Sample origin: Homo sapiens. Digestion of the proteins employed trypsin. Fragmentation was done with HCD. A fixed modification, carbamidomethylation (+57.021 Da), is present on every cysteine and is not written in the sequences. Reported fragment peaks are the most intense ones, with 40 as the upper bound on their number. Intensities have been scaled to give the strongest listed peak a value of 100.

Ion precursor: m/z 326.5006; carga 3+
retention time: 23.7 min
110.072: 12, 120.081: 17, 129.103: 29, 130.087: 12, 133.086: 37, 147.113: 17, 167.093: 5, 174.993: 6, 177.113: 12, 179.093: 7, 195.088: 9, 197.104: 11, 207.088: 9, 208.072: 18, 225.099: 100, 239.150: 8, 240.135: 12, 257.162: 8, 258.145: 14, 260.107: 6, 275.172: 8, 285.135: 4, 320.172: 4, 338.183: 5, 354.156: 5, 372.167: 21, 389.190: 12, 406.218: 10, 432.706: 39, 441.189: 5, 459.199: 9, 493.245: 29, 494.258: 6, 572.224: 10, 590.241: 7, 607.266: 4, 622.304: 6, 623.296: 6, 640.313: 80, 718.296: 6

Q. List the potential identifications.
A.
  LSHFSMQK - near certain

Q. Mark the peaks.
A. 225.099 int(SH), 640.313 y5, 432.706 y7^2, 493.245 y4, 129.103 y1-H2O, 372.167 int(SHF), 120.081 F immonium, 147.113 y1, 258.145 y2-NH3, 130.087 y1-NH3, 110.072 H immonium, 389.190 y6^2, 197.104 int(SH-CO), 459.199 int(SHFS), 207.088 int(SH-H2O), 257.162 y2-H2O, 275.172 y2, 260.107 int(MQ), 622.304 y5-H2O, 354.156 int(SHF-H2O), 338.183 b3, 285.135 int(HF), 320.172 b3-H2O